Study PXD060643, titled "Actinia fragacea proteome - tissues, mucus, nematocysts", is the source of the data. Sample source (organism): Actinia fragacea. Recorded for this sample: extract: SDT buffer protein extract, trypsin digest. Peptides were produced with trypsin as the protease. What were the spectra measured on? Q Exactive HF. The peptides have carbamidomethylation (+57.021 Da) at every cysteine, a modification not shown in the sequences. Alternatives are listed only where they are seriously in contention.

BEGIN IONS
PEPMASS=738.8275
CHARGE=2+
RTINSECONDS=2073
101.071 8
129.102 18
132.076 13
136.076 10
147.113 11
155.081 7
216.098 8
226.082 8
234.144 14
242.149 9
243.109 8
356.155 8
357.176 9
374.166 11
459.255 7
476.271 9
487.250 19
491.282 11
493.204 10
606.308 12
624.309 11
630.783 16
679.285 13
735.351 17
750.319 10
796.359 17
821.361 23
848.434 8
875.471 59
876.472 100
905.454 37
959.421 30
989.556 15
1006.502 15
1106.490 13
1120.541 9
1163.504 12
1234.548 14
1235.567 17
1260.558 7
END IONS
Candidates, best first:
- NQGENIAAWCDAK - 90%
Calculated mass: 1475.6463 Da; Precursor mass error: -4.0 ppm; Matched intensity: 19%; Bond coverage: 6 of 12; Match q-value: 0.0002; Observed mass: 1475.640 Da
Fragment annotation: 101.071 is Q immonium, 129.102 is y1-H2O, 147.113 is y1, 226.082 is b2-NH3, 243.109 is b2, 493.204 is y4, 679.285 is y5, 750.319 is y6, 821.361 is y7, 1234.548 is y11